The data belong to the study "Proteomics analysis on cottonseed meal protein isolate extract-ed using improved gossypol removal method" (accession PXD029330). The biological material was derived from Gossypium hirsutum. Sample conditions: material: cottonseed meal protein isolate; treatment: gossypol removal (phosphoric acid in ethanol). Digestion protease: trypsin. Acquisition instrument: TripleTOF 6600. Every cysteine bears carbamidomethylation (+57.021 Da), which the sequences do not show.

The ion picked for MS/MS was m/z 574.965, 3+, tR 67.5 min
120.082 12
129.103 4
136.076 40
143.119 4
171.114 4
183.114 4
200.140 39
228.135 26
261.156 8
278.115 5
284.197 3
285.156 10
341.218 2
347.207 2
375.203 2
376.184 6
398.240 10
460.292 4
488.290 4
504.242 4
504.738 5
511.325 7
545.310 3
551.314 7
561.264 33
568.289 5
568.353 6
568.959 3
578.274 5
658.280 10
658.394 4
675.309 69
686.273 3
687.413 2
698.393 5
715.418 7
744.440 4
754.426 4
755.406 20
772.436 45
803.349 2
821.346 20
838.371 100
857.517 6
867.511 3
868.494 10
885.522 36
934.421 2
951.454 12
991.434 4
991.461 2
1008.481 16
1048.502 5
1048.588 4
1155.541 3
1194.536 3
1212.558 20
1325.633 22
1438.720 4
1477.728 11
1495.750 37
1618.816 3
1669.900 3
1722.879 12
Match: NLGLLGFGLYNGQDNK - very high, 99%
Modifications: none | Elemental formula: C77H119N21O24 | Cleavages seen: 13 of 15 | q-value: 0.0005
Peak identities: 838.371 [y7], 675.309 [y6], 772.436 [b8], 136.076 [imm. Y], 200.140 [a2], 1495.750 [y14], 885.522 [b9], 561.264 [y5], 228.135 [b2], 1325.633 [y12], 821.346 [y7-NH3], 1212.558 [y11], 755.406 [b8-NH3], 1008.481 [y9], 1722.879 [precursor], 951.454 [y8], 120.082 [imm. F], 1477.728 [y14-H2O], 398.240 [b4], 285.156 [b3], 868.494 [b9-NH3], 658.280 [y6-NH3], 261.156 [y2], 715.418 [b7], 511.325 [b5], 551.314 [b6-NH3], 568.353 [b6], 376.184 [y3], 504.738 [y9 2+], 578.274 [y10 2+], 278.115 [YN internal], 698.393 [b7-NH3], 143.119 [LG-CO internal], 504.242 [y4], 129.103 [y1-H2O], 754.426 [b8-H2O], 1438.720 [y13], 1048.588 [b10], 744.440 [a8], 171.114 [LG internal], 284.197 [LGL internal], 1194.536 [y11-H2O], 1155.541 [y10], 568.959 [precursor-H2O 3+], 867.511 [b9-H2O], 934.421 [y8-NH3], 375.203 [LGFG internal], 991.461 [y9-NH3], 341.218 [GLLG internal]